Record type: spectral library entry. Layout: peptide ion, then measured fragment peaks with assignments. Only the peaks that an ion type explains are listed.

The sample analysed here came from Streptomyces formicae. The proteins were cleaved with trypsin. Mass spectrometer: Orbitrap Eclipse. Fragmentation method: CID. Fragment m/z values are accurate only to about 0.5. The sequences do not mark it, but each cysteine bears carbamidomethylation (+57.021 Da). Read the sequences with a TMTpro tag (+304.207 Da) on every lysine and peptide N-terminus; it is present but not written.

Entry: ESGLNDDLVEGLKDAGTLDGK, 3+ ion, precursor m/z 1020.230
* 434.3|120 (b1)
* 508.4|575 (y2)
* 509.2|103 (y2 iso1)
* 623.4|112 (y3)
* 736.4|176 (y4)
* 756.9|91 (y9^2)
* 805.5|113 (b5)
* 842.1|385 (y11^2)
* 894.5|378 (y6)
* 906.8|377 (y12^2)
* 920.4|331 (b6)
* 921.5|88 (b6 iso1)
* 965.6|692 (y7)
* 966.5|183 (y7 iso1)
* 990.0|269 (b13^2)
* 1003.6|100 (y14-H2O^2)
* 1035.5|352 (b7)
* 1047.5|681 (b14^2)
* 1070.0|210 (y15^2)
* 1080.6|240 (y8)
* 1083.1|390 (b15^2)
* 1148.5|168 (b8)
* 1162.1|170 (b17^2)
* 1218.7|126 (b18^2)
* 1247.7|239 (b9)
* 1248.7|93 (b9 iso1)
* 1267.1|107 (b19-H2O^2)
* 1276.1|999 (b19^2)
* 1313.2|186 (y20^2)
* 1376.7|360 (b10)
* 1377.7|249 (b10 iso1)
* 1415.7|216 (b11-H2O)
* 1512.8|90 (y9)
* 1546.8|112 (b12)
Confidence: near certain

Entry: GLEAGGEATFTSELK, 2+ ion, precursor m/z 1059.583
* 362.2|101 (b1)
* 451.3|629 (y1)
* 475.3|237 (b2)
* 564.4|339 (y2)
* 576.4|91 (a3)
* 604.4|683 (b3)
* 675.4|477 (b4)
* 693.4|271 (y3)
* 732.5|241 (b5)
* 780.5|517 (y4)
* 789.5|183 (b6)
* 881.5|696 (y5)
* 918.5|818 (b7)
* 989.5|696 (b8)
* 1028.6|721 (y6)
* 1029.5|89 (y6 iso1)
* 1050.6|143 (p-H2O^2)
* 1072.5|160 (b9-H2O)
* 1090.6|486 (b9)
* 1129.7|688 (y7)
* 1130.7|116 (y7 iso1)
* 1200.7|748 (y8)
* 1201.7|124 (y8 iso1)
* 1219.6|291 (b10-H2O)
* 1237.6|497 (b10)
* 1320.7|132 (b11-H2O)
* 1329.7|160 (y9)
* 1338.7|518 (b11)
* 1386.7|335 (y10)
* 1407.7|129 (b12-H2O)
* 1425.7|298 (b12)
* 1443.7|990 (y11)
* 1444.6|148 (y11 iso1)
* 1496.8|126 (y12-H2O)
* 1514.8|977 (y12)
* 1515.8|211 (y12 iso1)
* 1536.8|188 (b13-H2O)
* 1554.8|711 (b13)
* 1555.8|109 (b13 iso1)
* 1625.8|97 (y13-H2O)
* 1643.8|392 (y13)
* 1649.8|124 (b14-H2O)
* 1667.9|999 (b14)
* 1668.8|154 (b14 iso1)
* 1756.9|102 (y14)
Confidence: near certain

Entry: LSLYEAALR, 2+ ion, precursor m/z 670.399
* 418.3|286 (b1)
* 430.2|559 (y4)
* 505.4|145 (b2)
* 618.4|999 (b3)
* 661.4|798 (p-H2O^2)
* 722.4|130 (y6)
* 910.5|808 (b5)
* 922.5|627 (y8)
* 981.6|250 (b6)
* 1052.5|503 (b7)
* 1165.7|379 (b8)
Confidence: near certain